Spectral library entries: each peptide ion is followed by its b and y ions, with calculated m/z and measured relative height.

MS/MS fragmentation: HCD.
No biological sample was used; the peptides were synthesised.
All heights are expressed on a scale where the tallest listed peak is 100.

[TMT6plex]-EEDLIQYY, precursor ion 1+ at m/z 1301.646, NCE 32
182.081 1 y1
359.213 8 b1
488.255 10 b2
603.282 100 b3
716.366 77 b4
829.450 58 b5
957.509 47 b6
1120.572 11 b7

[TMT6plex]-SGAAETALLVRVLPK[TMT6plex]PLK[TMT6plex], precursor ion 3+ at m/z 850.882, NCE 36
317.202 32 b1
374.224 14 b2
376.276 100 y1
445.261 30 b3
489.360 7 y2
516.298 25 b4
520.865 30 y5²⁺
577.407 11 y6²⁺
586.413 74 y3
645.341 39 b5
649.885 40 b11²⁺
699.419 24 b12²⁺
704.992 6 y8²⁺
746.388 21 b6
755.961 32 b13²⁺
817.425 30 b7
867.610 10 y11²⁺
903.129 15 y12²⁺
930.509 41 b8
953.653 41 y13²⁺
983.117 34 b15²⁺
1018.174 19 y14²⁺
1040.723 82 y5
1043.593 24 b9
1053.693 33 y15²⁺
1088.185 25 b17²⁺
1089.211 17 y16²⁺
1117.722 46 y17²⁺
1142.662 14 b10
1153.807 30 y6
1252.876 14 y7
1510.915 11 b13

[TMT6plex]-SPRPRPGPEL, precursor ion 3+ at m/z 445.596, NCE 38
132.102 75 y1
285.682 92 b3²⁺
317.202 100 b1
358.197 25 y3
412.259 17 b5²⁺
489.296 8 b7²⁺
509.793 25 y9²⁺
512.271 33 y5
602.343 17 b9²⁺
765.425 83 y7

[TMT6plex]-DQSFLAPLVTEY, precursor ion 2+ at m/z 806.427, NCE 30
182.081 3 y1
311.124 3 y2
412.171 6 y3
511.240 2 y4
560.288 2 b3
707.356 11 b4
721.377 12 y6
820.440 25 b5
891.477 100 b6
988.530 2 b7
1101.614 18 b8
1200.683 15 b9
1301.730 2 b10